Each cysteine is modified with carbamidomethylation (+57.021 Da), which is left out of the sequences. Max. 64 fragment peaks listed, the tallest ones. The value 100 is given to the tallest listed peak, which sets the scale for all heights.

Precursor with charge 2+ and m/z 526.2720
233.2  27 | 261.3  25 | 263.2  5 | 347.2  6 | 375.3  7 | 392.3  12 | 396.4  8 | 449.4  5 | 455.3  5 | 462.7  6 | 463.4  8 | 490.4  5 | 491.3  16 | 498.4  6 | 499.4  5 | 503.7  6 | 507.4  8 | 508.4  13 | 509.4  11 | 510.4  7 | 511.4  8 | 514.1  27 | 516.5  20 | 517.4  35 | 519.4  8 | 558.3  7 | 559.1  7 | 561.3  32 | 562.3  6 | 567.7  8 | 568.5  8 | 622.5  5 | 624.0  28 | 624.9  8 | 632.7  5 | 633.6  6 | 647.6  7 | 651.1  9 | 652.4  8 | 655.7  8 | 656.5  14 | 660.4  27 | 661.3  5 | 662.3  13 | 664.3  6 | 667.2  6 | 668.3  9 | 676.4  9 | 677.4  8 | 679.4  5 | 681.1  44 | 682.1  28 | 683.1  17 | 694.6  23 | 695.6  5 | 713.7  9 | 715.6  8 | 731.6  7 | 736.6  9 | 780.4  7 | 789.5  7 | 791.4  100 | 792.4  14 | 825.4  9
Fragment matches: {"y3 +NNK": 375.3, "y4 +W": 561.3, "y5 +V": 660.4, "y6 +M": 791.4, "y6^2+": 396.4, "b3 +FIM": 392.3, "b4 +V": 491.3, "b5 +W": 677.4, "a2": 233.2, "a4": 463.4, "y2 or b2": 261.3, "prec-H2O^2+": 517.4, "y4 M+1": 562.3, "y5 M+1": 661.3, "y6 M+1": 792.4}
Sequence: FIMVWNNK (firm)
Modifications: none | Molecular formula: C50H74N12O11S | Calculated monoisotopic mass: 1050.5321 Da | Error: -2.5 ppm | Explained intensity: 40% | Backbone bonds with an ion: 4 of 7 | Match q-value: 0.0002 | Protein: Methyltransferase type 11 domain-containing protein (A0A8W8J5X7) | Species: Magallana gigas | Order not fixed by the main ion series: F1-I2, N6-K8

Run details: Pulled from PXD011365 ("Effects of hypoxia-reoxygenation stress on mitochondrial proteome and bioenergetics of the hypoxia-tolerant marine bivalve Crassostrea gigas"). The biological source of the sample is Magallana gigas. Sample details: material: gill mitochondria; extract: phosphoprotein-enriched mitochondrial proteins. Peptides were generated by digestion with trypsin. Expect fragment mass errors of up to 0.5 m/z.